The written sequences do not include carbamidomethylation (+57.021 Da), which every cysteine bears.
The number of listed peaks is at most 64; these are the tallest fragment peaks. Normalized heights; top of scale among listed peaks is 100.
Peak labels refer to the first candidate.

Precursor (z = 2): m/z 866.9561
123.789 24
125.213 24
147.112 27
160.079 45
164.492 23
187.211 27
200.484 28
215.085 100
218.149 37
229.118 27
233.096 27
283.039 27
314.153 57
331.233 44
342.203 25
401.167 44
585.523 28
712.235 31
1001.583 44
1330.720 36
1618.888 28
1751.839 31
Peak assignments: b2-H2O (215.09) | b3-H2O (314.15) | y3 (331.23) | y9 (1001.58) | int VADD (401.17) | y2 (218.15) | y1 (147.11) | b2 (233.10) | int LD (229.12) | int DLI (342.20)
Rank 1: MTVADDVTLDDLILAK
Est. probability: 0.90
Share of listed intensity explained: 55%; Cleavages seen: 5 of 15; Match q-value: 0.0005; Source protein: 26S proteasome regulatory subunit 4 (PSMC1, A0A671VLR0); Residues the ladder does not order: M1-T2, V3-V7, T8-I13

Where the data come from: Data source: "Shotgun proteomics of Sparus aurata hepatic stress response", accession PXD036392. Species of origin: Sparus aurata. Recorded for this sample: material: liver; trial: hypoxia; time: 48 h. Proteolytic enzyme: trypsin. These spectra were measured on Q Exactive.